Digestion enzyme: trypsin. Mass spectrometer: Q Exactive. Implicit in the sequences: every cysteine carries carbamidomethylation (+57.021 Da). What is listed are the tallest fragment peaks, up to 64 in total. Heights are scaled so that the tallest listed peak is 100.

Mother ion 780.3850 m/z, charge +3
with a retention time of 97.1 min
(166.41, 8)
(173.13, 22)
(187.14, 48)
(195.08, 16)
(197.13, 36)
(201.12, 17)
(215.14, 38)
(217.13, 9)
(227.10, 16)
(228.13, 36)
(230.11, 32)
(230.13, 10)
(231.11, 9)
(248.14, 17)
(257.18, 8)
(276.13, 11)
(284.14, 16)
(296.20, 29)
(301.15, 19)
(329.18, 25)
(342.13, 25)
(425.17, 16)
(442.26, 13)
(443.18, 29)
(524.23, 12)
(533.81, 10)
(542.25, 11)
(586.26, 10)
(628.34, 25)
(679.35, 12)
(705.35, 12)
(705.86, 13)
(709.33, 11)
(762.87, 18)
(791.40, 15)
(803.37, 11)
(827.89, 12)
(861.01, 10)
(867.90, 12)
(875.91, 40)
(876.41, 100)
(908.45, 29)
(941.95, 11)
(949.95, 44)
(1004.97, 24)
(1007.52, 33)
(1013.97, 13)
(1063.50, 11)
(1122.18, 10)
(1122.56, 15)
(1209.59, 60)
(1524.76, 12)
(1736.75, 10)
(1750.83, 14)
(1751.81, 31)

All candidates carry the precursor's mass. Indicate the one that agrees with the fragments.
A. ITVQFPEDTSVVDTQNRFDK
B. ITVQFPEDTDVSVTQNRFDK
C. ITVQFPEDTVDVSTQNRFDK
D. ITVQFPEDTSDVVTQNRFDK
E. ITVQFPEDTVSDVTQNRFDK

ITVQFPEDTVSDVTQNRFDK, listed as E.

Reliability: 0.99
Marked peaks: 679.35 (y5+), 908.45 (y7+), 1007.52 (y8+), 1122.56 (y9+), 1209.59 (y10+), 705.35 (y12++), 762.87 (y13++), 1750.83 (y15+), 875.91 (y15++), 215.14 (b2+), 442.26 (b4+), 1004.97 (y17-NH3++), 197.13 (b2-H2O+), 296.20 (b3-H2O+), 187.14 (a2+), 329.18 (int. TVQ), 342.13 (int. PED), 443.18 (int. PEDT), 542.25 (int. PEDTV), 705.86 (y12++ M+1)